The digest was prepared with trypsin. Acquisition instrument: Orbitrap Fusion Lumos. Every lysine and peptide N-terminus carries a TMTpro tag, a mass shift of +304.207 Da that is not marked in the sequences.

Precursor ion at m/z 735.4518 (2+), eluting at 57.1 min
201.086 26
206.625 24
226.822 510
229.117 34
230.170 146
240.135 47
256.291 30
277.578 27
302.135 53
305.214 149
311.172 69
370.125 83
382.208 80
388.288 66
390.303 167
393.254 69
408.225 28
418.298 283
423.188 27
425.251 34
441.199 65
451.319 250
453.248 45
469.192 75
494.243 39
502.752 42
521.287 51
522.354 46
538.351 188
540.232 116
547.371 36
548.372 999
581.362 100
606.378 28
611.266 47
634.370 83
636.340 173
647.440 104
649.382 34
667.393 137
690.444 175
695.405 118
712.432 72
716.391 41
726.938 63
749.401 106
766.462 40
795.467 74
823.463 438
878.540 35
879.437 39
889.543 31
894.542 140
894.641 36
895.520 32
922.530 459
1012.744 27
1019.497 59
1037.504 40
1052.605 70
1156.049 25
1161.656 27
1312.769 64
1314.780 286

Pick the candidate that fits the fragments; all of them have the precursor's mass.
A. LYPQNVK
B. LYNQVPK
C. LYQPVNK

The peptide is LYNQVPK (B). Totals of matched b and y ions: 5 for A, 10 for B and 5 for C.

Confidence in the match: 99%
Fragment ions:
y2: 548.372
b5: 922.530
b4: 823.463
b1: 418.298
y1: 451.319
a1: 390.303
intact tag: 305.214
a5: 894.542
b3: 695.405
y3: 647.440
b2: 581.362
a4: 795.467
y6: 1052.605
parent-NH3^2: 726.938
y5: 889.543